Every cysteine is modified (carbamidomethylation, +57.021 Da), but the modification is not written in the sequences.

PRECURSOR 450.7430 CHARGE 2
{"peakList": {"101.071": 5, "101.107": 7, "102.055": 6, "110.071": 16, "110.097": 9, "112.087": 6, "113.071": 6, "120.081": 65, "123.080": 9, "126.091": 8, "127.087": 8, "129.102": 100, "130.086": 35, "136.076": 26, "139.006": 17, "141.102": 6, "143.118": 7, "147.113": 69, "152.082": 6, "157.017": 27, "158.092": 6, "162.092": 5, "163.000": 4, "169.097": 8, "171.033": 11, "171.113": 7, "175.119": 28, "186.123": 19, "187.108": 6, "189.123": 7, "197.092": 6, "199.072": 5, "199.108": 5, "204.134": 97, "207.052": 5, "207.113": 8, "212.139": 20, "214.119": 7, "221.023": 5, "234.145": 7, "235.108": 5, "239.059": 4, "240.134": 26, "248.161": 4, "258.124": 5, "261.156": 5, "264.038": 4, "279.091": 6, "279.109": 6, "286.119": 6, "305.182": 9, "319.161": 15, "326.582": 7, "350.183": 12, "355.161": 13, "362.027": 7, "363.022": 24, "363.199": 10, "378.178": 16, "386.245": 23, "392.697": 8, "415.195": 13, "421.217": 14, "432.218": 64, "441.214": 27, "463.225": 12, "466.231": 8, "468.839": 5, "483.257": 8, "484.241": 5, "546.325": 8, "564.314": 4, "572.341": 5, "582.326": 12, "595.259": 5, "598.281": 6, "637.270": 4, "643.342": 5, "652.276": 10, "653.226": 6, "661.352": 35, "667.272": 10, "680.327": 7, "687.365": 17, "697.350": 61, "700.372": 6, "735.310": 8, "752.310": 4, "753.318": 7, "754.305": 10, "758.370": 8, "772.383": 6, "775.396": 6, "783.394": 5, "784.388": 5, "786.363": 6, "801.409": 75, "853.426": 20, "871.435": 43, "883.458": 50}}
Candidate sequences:
#1 (+26)-VNDKVDGK, 60%
#2 something unlisted, 40%
Measured neutral mass: 899.471 Da
Matched peaks: y1 = 147.113; y2 = 204.134; y3 = 319.161; y5 = 546.325; y6 = 661.352; y7 = 775.396; b1 = 126.091; b2 = 240.134; b3 = 355.161; b4 = 483.257; b5 = 582.326; b6 = 697.350; y1-H2O = 129.102; y1-NH3 = 130.086; y2-H2O = 186.123; y2-NH3 = 187.108; y6-H2O = 643.342; y7-NH3 = 758.370; b4-NH3 = 466.231; b5-H2O = 564.314; b6-NH3 = 680.327; a2 = 212.139; immonium K = 101.107

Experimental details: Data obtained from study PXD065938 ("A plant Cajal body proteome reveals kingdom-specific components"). Sample from Nicotiana benthamiana. Recorded for this sample: material: leaf nuclear fractions and isolated Cajal bodies; extract: fluorescence-activated sorted nuclei and particles, crosslink reversed; method: label-free, Orbitrap Exploris 480, top20 HCD; pooled peak list. Proteins were proteolysed with trypsin. Peaks come from MaxQuant's processed lists, in which most multiply charged fragments are given as 1+.